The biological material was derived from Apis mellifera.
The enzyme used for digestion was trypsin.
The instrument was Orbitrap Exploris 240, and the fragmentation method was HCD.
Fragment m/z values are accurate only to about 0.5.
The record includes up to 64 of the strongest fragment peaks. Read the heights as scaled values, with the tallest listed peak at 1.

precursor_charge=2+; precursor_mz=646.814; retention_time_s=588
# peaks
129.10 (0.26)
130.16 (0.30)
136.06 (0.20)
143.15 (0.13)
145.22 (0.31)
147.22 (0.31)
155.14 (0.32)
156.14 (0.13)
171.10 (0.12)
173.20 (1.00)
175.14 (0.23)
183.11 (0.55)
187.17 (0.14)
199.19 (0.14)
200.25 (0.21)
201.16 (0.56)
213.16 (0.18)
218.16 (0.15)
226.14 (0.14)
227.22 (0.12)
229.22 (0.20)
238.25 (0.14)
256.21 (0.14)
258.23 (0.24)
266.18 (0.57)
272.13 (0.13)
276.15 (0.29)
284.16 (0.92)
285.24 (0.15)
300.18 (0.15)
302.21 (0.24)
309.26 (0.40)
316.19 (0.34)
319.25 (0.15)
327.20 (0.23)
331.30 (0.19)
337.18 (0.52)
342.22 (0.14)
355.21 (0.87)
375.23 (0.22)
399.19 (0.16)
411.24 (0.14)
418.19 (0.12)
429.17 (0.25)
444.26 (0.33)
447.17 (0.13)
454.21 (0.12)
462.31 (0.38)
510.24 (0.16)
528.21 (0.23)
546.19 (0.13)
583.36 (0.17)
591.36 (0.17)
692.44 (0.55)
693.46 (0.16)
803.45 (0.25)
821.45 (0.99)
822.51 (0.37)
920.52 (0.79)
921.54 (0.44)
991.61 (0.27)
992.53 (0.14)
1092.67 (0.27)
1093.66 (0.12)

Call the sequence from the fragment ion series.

With a charge of 2+, the precursor at m/z 646.814 amounts to 1291.613 Da as a neutral molecule.

y ladder from the C-terminus, baseline water + proton = 19.018:
y1 147.22: +128.20 = K/Q
y2 276.15: +128.93 = E
y3 375.23: +99.08 = V
y4 462.31: +87.08 = S
y5 591.36: +129.05 = E
y6 692.44: +101.08 = T
y7 821.45: +129.01 = E
y8 920.52: +99.07 = V
y9 991.61: +71.09 = A
y10 1092.67: +101.06 = T
Spacing between the final y ion and MH+: 199.95 = possibly A + E, or C + P, or L/I + S, or T + V (order not shown)

The b ions, taken from the N-terminus, build up from a proton (1.007):
b2 201.16: +200.15 = possibly A + E, or C + P, or L/I + S, or T + V (order not shown)
b3 302.21: +101.05 = T

Result: <gap 200.15>TAVETESVE(K/Q), incomplete where a mass is shown.

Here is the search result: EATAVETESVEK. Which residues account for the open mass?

EA accounts for the 200.15 gap (calc. 200.080).
Peptide mass: 1291.614 Da (calculated).

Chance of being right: 0.99
Fragment matches:
173.20 → a(2)
821.45 → y(7)
284.16 → b(3)-H2O
355.21 → b(4)-H2O
920.52 → y(8)
201.16 → b(2)
183.11 → b(2)-H2O
692.44 → y(6)
921.54 → y(8) isotope
462.31 → y(4)
822.51 → y(7) isotope
147.22 → y(1)
130.16 → y(1)-NH3
276.15 → y(2)
991.61 → y(9)
1092.67 → y(10)
129.10 → y(1)-H2O
803.45 → y(7)-H2O or a(8)
258.23 → y(2)-H2O
302.21 → b(3)
375.23 → y(3)
591.36 → y(5)
583.36 → b(6)-H2O
693.46 → y(6) isotope
411.24 → y(7) 2+
992.53 → y(9) isotope
454.21 → b(5)-H2O
1093.66 → y(10) isotope